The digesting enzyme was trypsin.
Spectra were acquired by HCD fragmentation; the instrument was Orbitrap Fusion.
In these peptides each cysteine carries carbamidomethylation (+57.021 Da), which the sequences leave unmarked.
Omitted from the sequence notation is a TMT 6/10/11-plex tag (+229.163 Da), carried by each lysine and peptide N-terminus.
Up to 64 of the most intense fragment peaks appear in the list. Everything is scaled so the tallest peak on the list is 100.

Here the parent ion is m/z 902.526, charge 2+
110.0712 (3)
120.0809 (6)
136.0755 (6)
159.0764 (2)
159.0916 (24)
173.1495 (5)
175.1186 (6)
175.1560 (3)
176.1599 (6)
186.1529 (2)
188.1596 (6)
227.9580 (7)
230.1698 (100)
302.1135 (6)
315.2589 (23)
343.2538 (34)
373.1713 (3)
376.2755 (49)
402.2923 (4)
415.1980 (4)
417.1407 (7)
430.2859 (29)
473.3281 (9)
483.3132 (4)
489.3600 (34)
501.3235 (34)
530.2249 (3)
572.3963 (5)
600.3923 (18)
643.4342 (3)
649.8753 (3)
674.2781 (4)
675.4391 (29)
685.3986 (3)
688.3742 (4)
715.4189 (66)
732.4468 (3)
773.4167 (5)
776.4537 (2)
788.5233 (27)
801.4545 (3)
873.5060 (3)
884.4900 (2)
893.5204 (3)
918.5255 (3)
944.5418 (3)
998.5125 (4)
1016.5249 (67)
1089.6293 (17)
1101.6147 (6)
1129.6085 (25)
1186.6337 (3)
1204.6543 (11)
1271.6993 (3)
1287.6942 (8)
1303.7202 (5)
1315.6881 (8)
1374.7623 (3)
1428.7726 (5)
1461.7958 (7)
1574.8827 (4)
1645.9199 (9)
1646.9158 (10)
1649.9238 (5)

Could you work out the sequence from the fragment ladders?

At charge 2+, a precursor m/z of 902.526 gives a neutral mass of 1803.037 Da.

With water plus a proton (19.018) as the starting point, the y ladder from the C-terminus reads:
y1 376.2755: +357.2577 = K(+229.16)
y2 489.3600: +113.0845 = L/I
y3 675.4391: +186.0791 = W
y4 788.5233: +113.0842 = L/I
y6 1089.6293: +301.1060 = a gap, perhaps D + W
y7 1204.6543: +115.0250 = D
y8 1303.7202: +99.0659 = V
y9 1374.7623: +71.0421 = A
y10 1461.7958: +87.0335 = S
MH+ exceeds the last y ion by 342.25, corresponding to L/I with the terminal +229.16

b ladder from the N-terminus, baseline proton = 1.007:
b1 343.2538: +342.2465 = L/I with the terminal +229.16
b2 430.2859: +87.0321 = S
b3 501.3235: +71.0376 = A
b4 600.3923: +99.0688 = V
b5 715.4189: +115.0266 = D
b7 1016.5249: +301.1060 = a gap, perhaps D + W
b8 1129.6085: +113.0836 = L/I
b9 1315.6881: +186.0796 = W
b10 1428.7726: +113.0845 = L/I
Step from the final b ion to the whole peptide (MH+ - H2O): 357.26 = K(+229.16)

Partial sequence: LSAVD[301.1060]LWLK. L = Leu or Ile.

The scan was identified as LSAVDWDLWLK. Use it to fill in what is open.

WD accounts for the 301.1060 gap (calc. 301.106).
Whole peptide: calculated 1803.034 Da, measured 1803.037.

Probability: 99%
Annotation:
ion	m/z
int. SA	159.0764
imm W	159.0916
whole tag	230.1698
int. DW	302.1135
a1	315.2589
b1	343.2538
int. SAVD	373.1713
y1	376.2755
a2	402.2923
int. WDL	415.1980
int. DWD	417.1407
b2	430.2859
a3	473.3281
b3-H2O	483.3132
y2	489.3600
b3	501.3235
int. DWDL	530.2249
a4	572.3963
b4	600.3923
y3	675.4391
b5	715.4189
y4	788.5233
prec-H2O²⁺	893.5204
b7-H2O	998.5125
b7	1016.5249
y6	1089.6293
a8	1101.6147
b8	1129.6085
y7	1204.6543
a9	1287.6942
y8	1303.7202
b9	1315.6881
y9	1374.7623
b10	1428.7726
y10	1461.7958